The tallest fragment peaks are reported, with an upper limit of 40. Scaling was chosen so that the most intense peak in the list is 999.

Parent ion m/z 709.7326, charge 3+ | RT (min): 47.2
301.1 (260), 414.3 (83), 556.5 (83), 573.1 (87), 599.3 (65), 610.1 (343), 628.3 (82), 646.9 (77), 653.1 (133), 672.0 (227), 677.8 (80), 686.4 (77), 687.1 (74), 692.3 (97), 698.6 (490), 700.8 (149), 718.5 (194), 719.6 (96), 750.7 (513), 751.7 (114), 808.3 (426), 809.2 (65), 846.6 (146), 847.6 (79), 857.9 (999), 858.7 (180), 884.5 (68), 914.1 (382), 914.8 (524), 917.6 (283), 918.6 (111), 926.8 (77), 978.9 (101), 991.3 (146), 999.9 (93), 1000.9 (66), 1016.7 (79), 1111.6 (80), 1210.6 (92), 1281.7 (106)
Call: NGEIVDKQVGAVAKPVFVEK
Confidence: very high
Elemental formula: C96H159N25O29 | Monoisotopic mass: 2126.1736 Da | Intensity explained: 72% | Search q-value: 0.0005 | Protein: Thioredoxin (BT_2229, Q8A5L0)
Assigned peaks:
* 718.5 = y6
* 846.6 = y7
* 917.6 = y8
* 1016.7 = y9
* 573.1 = y11^2+
* 686.4 = y13^2+
* 750.7 = y14^2+
* 808.3 = y15^2+
* 857.9 = y16^2+
* 914.1 = y17^2+
* 610.1 = y17^3+
* 978.9 = y18^2+
* 653.1 = y18^3+
* 672.0 = y19^3+
* 301.1 = b3
* 414.3 = b4
* 628.3 = b6
* 884.5 = b8
* 1111.6 = b11
* 556.5 = b11^2+
* 1210.6 = b12
* 1281.7 = b13
* 926.8 = b18^2+
* 991.3 = b19^2+
* 719.6 = y6 M+1
* 847.6 = y7 M+1
* 918.6 = y8 M+1

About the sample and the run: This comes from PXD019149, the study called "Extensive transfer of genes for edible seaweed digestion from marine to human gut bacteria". Sample from Bacteroides thetaiotaomicron. Experimental condition: strain: 3731. The proteins were cleaved with trypsin. Measured on LTQ Orbitrap Classic (CID). Fragment m/z values are accurate only to about 0.5.